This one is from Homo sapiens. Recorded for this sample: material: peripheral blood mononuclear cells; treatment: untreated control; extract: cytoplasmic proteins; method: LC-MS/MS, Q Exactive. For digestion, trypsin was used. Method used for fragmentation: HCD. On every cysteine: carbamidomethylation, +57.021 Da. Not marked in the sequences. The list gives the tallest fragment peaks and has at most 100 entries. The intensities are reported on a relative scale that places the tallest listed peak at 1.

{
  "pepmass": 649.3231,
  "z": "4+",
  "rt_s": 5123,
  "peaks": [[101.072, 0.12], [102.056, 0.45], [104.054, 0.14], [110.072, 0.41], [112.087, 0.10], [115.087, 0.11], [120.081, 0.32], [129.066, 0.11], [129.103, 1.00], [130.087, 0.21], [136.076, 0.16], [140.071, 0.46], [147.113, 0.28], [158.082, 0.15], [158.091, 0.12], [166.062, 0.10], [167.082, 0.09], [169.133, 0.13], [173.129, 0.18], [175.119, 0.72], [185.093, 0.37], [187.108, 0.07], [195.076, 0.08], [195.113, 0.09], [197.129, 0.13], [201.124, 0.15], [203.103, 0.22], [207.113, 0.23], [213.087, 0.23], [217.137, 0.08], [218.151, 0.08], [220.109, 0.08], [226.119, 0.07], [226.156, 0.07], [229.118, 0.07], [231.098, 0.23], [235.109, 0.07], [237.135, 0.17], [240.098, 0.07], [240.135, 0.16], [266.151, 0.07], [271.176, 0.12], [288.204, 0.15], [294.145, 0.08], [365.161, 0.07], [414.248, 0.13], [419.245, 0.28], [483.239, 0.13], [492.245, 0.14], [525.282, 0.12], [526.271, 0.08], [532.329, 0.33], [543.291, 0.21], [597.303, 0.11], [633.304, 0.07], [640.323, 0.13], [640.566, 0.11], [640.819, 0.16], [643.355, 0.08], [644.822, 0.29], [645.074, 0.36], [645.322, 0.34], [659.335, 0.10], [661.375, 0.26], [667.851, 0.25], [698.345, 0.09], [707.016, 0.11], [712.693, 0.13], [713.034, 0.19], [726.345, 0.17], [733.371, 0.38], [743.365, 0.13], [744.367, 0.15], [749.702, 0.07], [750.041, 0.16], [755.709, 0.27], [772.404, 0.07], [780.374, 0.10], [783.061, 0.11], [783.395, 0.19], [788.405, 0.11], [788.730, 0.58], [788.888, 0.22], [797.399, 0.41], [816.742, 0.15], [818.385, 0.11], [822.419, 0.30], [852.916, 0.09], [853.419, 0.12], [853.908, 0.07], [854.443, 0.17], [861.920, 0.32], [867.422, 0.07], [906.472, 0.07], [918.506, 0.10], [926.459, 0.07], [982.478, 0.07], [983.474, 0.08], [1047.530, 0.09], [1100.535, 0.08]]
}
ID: ETVEREKEQMMREKEELMLR
Confidence in the match: high
Modifications: none; Monoisotopic mass: 2593.2662 Da; Matched intensity: 54%; From protein: Ezrin (EZR, P15311); Location: 331-350; Protein's organism: Homo sapiens; Neutral mass: 2593.263 Da; Residues the ladder does not order: R5-K7, M11-E13, K14-E15
Peak annotations:
y1 175.119
y2 288.204
y3 419.245
y4 532.329
y5 661.375
y7 918.506
y10++ 667.851
y11++ 733.371
y12++ 797.399
y13++ 861.920
y16+++ 712.693
y17+++ 755.709
y18+++ 788.730
y19+++ 822.419
b2 231.098
y1-NH3 158.091
y2-NH3 271.176
y5-H2O 643.355
y6-H2O 772.404
y10-NH3++ 659.335
y12-H2O++ 788.405
y12-NH3++ 788.888
y13-H2O++ 852.916
y13-NH3++ 853.419
b2-H2O 213.087
b5-H2O 597.303
b6-H2O 726.345
b7-H2O 854.443
b8-H2O 983.474
b8-H2O++ 492.245
a1 102.056
a2 203.103
parent-H2O++++ 644.822
parent-NH3++++ 645.074
int(TV-CO) 173.129
int(TV) 201.124
int(VE) 229.118
int(REK) 414.248
int(EREK) 543.291
imm Q 101.072
imm M 104.054
imm R-NH3 112.087
parent-NH3++++ iso1 645.322
y16+++ iso1 713.034